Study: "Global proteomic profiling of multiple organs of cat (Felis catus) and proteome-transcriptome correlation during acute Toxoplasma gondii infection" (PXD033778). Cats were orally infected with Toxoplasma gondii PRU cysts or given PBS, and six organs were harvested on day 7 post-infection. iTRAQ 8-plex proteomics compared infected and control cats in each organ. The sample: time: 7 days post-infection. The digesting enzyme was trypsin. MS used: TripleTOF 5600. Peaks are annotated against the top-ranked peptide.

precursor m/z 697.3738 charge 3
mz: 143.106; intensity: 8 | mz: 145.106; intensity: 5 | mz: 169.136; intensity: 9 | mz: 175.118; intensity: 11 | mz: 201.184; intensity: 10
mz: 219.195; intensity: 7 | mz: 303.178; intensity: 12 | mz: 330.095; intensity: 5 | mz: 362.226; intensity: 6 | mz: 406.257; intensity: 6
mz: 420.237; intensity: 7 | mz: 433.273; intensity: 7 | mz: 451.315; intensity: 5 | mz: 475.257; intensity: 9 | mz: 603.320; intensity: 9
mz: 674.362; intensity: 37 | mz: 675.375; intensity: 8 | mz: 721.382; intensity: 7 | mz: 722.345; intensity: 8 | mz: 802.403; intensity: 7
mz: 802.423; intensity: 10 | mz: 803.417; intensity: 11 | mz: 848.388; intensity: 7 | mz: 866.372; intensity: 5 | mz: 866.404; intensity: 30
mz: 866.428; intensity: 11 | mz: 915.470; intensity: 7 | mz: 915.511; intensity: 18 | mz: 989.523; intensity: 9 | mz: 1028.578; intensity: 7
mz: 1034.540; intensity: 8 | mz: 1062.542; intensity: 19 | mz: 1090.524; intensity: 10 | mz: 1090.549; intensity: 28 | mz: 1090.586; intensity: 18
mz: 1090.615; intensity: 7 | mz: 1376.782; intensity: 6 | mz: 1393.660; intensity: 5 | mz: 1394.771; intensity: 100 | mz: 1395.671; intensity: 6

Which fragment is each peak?
y1	175.12
y2	303.18
b2	433.27
y4	475.26
y5	603.32
y6	674.36
y7	802.42
b7	866.40
y8	915.51
y9	1028.58
a9	1034.54
b9	1062.54

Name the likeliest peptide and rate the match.
[+304.2054]-GASSDSGPVLLQAQATQR 99%